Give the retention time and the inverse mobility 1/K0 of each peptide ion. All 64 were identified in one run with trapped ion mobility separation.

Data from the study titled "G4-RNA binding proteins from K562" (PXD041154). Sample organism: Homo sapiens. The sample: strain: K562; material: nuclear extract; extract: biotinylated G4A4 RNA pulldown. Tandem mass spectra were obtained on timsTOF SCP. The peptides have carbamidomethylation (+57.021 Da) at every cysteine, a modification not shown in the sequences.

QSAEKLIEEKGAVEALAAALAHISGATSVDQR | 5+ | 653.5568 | 42.2 min | 0.925
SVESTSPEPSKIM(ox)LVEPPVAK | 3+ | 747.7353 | 23.0 min | 0.950
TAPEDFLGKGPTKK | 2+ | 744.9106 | 16.6 min | 1.023
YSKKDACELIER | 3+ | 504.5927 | 15.4 min | 0.797
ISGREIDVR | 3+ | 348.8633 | 13.1 min | 0.682
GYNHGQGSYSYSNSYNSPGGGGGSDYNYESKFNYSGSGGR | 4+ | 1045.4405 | 21.4 min | 0.899
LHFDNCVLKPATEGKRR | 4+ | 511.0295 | 15.1 min | 0.844
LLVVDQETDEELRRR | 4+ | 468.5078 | 19.8 min | 0.743
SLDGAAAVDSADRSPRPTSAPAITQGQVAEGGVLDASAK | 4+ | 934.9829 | 23.8 min | 1.068
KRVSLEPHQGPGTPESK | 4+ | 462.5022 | 8.7 min | 0.745
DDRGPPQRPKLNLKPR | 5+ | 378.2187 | 12.6 min | 0.690
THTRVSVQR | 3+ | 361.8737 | 5.5 min | 0.683
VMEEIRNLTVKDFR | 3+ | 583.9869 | 25.7 min | 0.838
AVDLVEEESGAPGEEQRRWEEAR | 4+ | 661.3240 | 22.6 min | 0.906
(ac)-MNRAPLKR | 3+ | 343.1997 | 12.3 min | 0.680
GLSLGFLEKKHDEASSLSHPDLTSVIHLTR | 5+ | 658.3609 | 30.7 min | 0.950
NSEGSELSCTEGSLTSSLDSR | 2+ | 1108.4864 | 27.0 min | 1.194
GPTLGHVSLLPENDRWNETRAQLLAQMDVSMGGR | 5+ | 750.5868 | 35.9 min | 0.959
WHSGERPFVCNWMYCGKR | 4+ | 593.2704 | 23.7 min | 0.876
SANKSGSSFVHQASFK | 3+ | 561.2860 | 13.4 min | 0.854
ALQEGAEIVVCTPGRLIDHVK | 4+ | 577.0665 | 27.9 min | 0.833
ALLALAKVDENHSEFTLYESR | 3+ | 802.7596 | 30.0 min | 1.004
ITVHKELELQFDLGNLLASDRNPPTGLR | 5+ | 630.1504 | 35.6 min | 0.921
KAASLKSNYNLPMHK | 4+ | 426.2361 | 13.7 min | 0.760
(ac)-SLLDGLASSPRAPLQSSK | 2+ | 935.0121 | 32.9 min | 1.190
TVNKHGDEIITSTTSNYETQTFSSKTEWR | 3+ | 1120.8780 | 22.8 min | 1.076
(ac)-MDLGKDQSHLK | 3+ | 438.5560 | 17.2 min | 0.716
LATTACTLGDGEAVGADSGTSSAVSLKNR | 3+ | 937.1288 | 21.0 min | 1.142
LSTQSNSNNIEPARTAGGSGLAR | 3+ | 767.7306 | 15.0 min | 0.927
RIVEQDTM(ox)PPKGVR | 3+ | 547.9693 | 10.8 min | 0.839
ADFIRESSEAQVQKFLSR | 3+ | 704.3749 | 29.2 min | 0.950
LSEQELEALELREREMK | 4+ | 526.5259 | 24.3 min | 0.769
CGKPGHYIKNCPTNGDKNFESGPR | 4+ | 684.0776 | 11.1 min | 0.924
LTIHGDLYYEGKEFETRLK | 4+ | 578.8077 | 26.6 min | 0.827
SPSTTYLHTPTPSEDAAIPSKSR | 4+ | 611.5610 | 18.3 min | 0.917
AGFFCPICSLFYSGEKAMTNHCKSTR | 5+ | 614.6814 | 37.3 min | 0.861
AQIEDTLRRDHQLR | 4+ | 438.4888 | 15.3 min | 0.710
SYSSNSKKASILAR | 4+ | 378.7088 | 10.7 min | 0.714
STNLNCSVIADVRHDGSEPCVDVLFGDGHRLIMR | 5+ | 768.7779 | 32.5 min | 0.973
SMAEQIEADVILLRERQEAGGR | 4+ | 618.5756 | 36.9 min | 0.841
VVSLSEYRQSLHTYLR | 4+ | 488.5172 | 26.3 min | 0.802
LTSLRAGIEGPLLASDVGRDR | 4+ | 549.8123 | 25.9 min | 0.860
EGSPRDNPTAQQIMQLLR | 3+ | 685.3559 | 34.6 min | 0.832
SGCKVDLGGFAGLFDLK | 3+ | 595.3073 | 40.7 min | 0.774
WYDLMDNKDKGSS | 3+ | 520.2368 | 23.3 min | 0.810
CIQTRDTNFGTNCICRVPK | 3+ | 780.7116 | 17.9 min | 0.988
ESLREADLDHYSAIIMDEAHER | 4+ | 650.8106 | 30.1 min | 0.904
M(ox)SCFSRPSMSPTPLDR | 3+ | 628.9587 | 20.0 min | 0.856
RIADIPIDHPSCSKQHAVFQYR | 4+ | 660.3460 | 18.5 min | 0.930
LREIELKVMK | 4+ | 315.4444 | 18.4 min | 0.668
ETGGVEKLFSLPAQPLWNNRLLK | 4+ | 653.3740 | 38.0 min | 0.912
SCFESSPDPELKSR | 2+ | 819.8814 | 15.9 min | 1.032
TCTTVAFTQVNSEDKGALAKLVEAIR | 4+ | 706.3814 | 37.4 min | 0.975
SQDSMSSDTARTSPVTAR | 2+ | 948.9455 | 12.5 min | 1.123
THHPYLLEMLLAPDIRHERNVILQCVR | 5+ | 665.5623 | 35.9 min | 0.929
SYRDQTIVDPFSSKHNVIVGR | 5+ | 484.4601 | 22.6 min | 0.835
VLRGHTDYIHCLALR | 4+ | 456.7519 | 19.7 min | 0.832
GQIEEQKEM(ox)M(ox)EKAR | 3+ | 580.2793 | 6.8 min | 0.819
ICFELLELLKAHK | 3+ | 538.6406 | 36.4 min | 0.791
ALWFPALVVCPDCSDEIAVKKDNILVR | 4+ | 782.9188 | 39.8 min | 1.003
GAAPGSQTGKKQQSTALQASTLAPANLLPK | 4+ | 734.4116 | 25.4 min | 1.004
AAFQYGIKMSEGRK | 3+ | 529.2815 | 17.7 min | 0.806
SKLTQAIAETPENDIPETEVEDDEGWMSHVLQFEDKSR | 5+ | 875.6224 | 38.7 min | 1.049
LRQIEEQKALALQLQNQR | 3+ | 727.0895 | 21.1 min | 0.923